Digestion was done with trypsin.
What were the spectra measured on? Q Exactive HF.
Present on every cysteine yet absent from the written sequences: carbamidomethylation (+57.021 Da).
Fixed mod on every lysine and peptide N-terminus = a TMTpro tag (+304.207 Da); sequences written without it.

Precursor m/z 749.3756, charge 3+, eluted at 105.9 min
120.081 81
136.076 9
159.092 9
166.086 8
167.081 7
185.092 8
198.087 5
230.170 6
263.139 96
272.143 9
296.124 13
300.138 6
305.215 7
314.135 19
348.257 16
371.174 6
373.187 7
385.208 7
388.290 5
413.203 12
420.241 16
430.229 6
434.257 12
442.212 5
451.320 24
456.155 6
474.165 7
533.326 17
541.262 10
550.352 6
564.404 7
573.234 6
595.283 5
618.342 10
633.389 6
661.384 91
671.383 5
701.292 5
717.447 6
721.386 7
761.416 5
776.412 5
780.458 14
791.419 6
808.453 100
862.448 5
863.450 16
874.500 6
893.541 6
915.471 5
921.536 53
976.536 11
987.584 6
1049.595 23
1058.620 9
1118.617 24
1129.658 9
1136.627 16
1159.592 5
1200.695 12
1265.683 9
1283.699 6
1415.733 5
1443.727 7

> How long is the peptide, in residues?
Residues: 16.

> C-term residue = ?
Phenylalanine [F].

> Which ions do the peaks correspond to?
  120.081 Imm-F
  166.086 y1+
  167.081 internal PS-H2O
  185.092 internal PS
  263.139 y2+
  296.124 internal PSE-H2O
  305.215 tag ion
  314.135 internal PSE
  373.187 y3-H2O+
  413.203 internal PSEV
  420.241 b1+
  474.165 internal CPSE
  533.326 b2+
  541.262 internal PSEVQ
  633.389 a3+
  661.384 b3+
  780.458 a4+
  791.419 b4-NH3+
  808.453 b4+
  893.541 a5+
  921.536 b5+
  1049.595 b6+
  1118.617 b7-H2O+
  1136.627 b7+
  1265.683 b8-H2O+
  1283.699 b8+
  1415.733 a9+
  1443.727 b9+

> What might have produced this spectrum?
DLQFLQSFCPSEVQPF, 0.99